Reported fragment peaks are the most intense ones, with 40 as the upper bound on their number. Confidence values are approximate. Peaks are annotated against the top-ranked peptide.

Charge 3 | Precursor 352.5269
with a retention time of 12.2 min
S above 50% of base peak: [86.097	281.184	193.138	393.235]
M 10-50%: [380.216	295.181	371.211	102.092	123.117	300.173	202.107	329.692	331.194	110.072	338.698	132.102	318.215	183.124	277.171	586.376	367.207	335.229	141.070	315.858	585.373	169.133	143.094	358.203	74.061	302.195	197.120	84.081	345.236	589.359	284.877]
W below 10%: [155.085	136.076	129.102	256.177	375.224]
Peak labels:
74.061 → immonium T
86.097 → immonium L/I
110.072 → immonium H
132.102 → y1
197.120 → b3++
256.177 → b2
295.181 → b5++
329.692 → b6-H2O++
331.194 → p-CH4SO+++
338.698 → b6++
375.224 → b3-H2O
380.216 → b7-H2O++
393.235 → b3
589.359 → b5
Match: RVHPVSTM(ox)I [98%]
Modifications: oxidation on M8
Monoisotopic mass: 1054.5594 Da
Precursor error: -0.5 ppm
Intensity explained: 42%
Backbone bonds with an ion: 5 of 8
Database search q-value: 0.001
Source protein: L-lactate dehydrogenase A chain (LDHA, P00338)
Location: 269-277
Taxon: Homo sapiens
Residues the ladder does not order: R1-V2, P4-V5, T7-M8

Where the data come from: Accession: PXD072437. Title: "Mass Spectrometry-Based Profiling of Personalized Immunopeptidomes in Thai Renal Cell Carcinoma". The origin of the sample is Homo sapiens. These are peptides measured without any protease digest. The measurements were made on Q Exactive HF.